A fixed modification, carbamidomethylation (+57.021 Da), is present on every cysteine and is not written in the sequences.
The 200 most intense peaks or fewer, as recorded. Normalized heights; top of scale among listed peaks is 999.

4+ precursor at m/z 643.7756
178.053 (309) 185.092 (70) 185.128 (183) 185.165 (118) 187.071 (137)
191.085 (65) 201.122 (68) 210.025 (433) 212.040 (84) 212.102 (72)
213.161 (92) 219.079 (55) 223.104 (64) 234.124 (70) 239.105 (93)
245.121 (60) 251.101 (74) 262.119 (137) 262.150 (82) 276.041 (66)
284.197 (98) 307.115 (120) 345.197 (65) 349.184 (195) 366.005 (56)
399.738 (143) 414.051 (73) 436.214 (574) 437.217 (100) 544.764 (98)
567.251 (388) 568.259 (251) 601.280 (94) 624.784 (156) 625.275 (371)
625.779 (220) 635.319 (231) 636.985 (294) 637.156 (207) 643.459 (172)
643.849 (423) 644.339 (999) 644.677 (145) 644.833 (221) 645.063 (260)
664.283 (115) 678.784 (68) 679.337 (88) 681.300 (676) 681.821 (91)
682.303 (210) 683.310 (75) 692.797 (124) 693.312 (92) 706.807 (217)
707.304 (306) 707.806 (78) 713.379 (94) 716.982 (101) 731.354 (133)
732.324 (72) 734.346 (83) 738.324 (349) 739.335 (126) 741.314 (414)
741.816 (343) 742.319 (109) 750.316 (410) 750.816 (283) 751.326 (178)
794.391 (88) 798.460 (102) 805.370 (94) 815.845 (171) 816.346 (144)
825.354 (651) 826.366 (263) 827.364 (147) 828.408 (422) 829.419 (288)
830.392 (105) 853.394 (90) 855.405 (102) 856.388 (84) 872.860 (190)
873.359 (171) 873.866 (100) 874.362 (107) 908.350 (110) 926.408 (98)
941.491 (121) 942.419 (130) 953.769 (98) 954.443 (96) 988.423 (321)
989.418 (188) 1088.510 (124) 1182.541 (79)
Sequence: GPPSR[+28.0313]GGHMDDGGYSMNFNMSSSR [long shot, 30%] or none of these [likely, 70%]
Explained peaks: 262.15 (y2); 349.18 (y3); 436.21 (y4); 567.25 (y5); 681.30 (y6); 942.42 (y8); 625.28 (b13 2+); 706.81 (b14 2+); 750.32 (b15 2+); 815.85 (b16 2+); 872.86 (b17 2+); 245.12 (y2-NH3); 664.28 (y6-NH3); 234.12 (b3-H2O); 741.31 (b15-H2O 2+); 437.22 (y4 iso1); 568.26 (y5 iso1); 625.78 (b13 2+ iso1); 682.30 (y6 iso1); 683.31 (y6 iso2); 707.30 (b14 2+ iso1); 707.81 (b14 2+ iso2); 741.82 (b15-H2O 2+ iso1); 742.32 (b15-H2O 2+ iso2); 750.82 (b15 2+ iso1); 816.35 (b16 2+ iso1); 873.36 (b17 2+ iso1); 873.87 (b17 2+ iso2); 874.36 (b17 2+ iso3)

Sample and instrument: This sample is of Homo sapiens origin. Protein cleavage by trypsin.